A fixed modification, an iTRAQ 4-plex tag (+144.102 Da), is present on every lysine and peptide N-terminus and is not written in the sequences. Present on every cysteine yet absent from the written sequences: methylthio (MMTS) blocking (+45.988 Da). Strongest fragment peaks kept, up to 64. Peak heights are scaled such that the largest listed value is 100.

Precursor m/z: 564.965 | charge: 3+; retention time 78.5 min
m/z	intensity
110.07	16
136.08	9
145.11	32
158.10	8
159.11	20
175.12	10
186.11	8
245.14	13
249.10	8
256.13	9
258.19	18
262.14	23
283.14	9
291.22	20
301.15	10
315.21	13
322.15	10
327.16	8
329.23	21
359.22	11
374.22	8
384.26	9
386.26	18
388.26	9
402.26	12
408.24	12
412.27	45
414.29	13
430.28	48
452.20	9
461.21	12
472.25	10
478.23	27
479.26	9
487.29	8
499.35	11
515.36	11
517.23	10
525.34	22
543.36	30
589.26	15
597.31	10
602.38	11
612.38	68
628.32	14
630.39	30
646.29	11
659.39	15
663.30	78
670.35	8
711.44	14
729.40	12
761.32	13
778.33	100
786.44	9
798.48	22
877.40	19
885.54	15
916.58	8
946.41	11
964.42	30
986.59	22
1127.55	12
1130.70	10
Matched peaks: 175.12 y1, 478.23 y4, 663.30 y6, 778.33 y7, 877.40 y8, 964.42 y9, 329.23 b2, 430.28 b3, 543.36 b4, 630.39 b5, 589.26 y5-NH3, 646.29 y6-NH3, 946.41 y9-H2O, 412.27 b3-H2O, 612.38 b5-H2O, 798.48 b7-H2O, 515.36 a4, 145.11 whole tag
Suggested sequence: IATLSVSVDGQSESR - 99%
Modifications: only the fixed ones
Calculated mass: 1691.8812 Da
Source protein: Uncharacterized protein (DN052_09045, A0A2W1K234)
Location: 80-94
Taxon: Acidithiobacillus ferrooxidans
Residues the ladder does not order: I1-A2, G10-Q11, S12-S14

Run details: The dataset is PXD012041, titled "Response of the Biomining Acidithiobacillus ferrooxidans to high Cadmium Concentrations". Species sampled: Acidithiobacillus ferrooxidans ATCC 53993. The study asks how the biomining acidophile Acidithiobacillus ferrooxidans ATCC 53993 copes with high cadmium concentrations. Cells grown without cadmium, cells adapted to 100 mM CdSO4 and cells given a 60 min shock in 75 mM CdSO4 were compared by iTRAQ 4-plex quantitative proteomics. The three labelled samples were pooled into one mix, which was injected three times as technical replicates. Sample details: strain: ATCC 53993; material: cells; itraq mix: control (114), adapted to 100 mM CdSO4 (115), 60 min shock in 75 mM CdSO4 (116). The digest was prepared with trypsin. Mass spectrometer used: TripleTOF 5600.